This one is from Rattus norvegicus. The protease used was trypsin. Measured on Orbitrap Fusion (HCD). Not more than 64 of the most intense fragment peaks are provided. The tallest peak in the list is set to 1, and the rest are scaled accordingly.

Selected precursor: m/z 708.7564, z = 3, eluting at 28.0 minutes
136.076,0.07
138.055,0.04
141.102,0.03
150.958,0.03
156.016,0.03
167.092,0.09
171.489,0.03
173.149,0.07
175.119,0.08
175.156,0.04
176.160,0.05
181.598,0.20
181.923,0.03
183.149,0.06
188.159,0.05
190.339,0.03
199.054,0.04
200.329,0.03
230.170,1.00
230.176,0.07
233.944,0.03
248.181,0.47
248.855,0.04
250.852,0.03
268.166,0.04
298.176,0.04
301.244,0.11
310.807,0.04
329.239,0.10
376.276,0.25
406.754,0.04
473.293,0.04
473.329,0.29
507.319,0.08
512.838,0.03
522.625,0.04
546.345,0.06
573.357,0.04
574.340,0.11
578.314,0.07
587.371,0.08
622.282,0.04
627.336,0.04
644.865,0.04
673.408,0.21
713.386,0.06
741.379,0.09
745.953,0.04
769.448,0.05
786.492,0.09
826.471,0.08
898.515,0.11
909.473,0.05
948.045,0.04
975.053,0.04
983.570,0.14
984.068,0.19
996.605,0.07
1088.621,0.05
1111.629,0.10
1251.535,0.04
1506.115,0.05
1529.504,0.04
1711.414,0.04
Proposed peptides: {"[TMT6plex]-VSGTVIARPLGQENPK[TMT6plex]": 0.99}
Modified residues: a TMT 6/10/11-plex tag on the N-terminus and a TMT 6/10/11-plex tag on K16
Chemical formula: C88[13C]8H164N24[15N]2O27
Bonds covered: 9 of 15
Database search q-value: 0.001
Protein: Aspartate--tRNA ligase, mitochondrial (Dars2, Q3KRD0)
Protein positions: 117-132
Observed mass: 2123.247 Da
Order not shown by the fragments: S2-G3, A7-R8, P9-E13
Annotated peaks:
230.17	intact tag
473.33	y2
376.28	y1
673.41	b5
898.52	y15^2
574.34	b4
301.24	a1
1111.63	y8
329.24	b1
786.49	b6
507.32	b8^2
826.47	b14^2
587.37	y3
996.61	b8-17
546.35	a4
769.45	b13^2
268.17	int PLG
473.29	b3